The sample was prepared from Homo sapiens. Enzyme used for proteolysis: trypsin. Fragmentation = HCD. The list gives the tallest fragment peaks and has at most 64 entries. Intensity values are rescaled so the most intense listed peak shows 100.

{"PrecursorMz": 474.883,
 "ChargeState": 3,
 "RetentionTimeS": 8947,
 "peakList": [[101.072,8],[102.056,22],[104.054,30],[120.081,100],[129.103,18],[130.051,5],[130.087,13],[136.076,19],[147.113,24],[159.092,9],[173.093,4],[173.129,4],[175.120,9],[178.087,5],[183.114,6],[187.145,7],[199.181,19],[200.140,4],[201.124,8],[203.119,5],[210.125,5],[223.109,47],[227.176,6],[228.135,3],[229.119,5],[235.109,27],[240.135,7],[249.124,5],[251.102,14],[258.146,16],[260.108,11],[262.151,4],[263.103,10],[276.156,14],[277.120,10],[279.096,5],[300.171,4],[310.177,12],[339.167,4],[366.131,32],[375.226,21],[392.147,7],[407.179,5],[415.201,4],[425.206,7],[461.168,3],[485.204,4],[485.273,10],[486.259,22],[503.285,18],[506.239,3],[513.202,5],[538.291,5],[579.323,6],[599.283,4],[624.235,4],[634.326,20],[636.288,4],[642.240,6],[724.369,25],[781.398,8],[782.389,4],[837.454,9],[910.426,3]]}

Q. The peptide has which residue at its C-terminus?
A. That is lysine (K).

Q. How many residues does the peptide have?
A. 11 amino acid residues.

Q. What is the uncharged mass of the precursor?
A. It comes to 1421.627 Da, via (m/z − 1.00728) × 3.

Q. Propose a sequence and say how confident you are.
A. SYDFEFMQVEK
P(correct): 99%

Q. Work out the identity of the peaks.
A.
m/z 101.072: imm. Q
m/z 102.056: imm. E
m/z 104.054: imm. M
m/z 120.081: imm. F
m/z 129.103: y1-H2O
m/z 130.087: y1-NH3
m/z 136.076: imm. Y
m/z 147.113: y1
m/z 200.140: int QV-CO
m/z 201.124: int VE-CO
m/z 223.109: a2
m/z 228.135: int QV
m/z 229.119: int VE
m/z 235.109: int DF-CO
m/z 249.124: int FE-CO
m/z 251.102: b2
m/z 258.146: y2-H2O
m/z 260.108: int MQ
m/z 263.103: int DF
m/z 276.156: y2
m/z 277.120: int FE
m/z 366.131: b3
m/z 375.226: y3
m/z 392.147: int DFE
m/z 407.179: int FMQ
m/z 485.204: a4
m/z 485.273: y4-H2O
m/z 486.259: y4-NH3
m/z 503.285: y4
m/z 513.202: b4
m/z 624.235: b5-H2O
m/z 634.326: y5
m/z 642.240: b5
m/z 781.398: y6
m/z 910.426: y7

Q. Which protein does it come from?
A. Vacuolar protein sorting-associated protein 26A (VPS26A, O75436), residues 106 to 116.

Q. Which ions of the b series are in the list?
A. b2, b3, b4 and b5.

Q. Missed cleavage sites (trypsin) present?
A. No, none.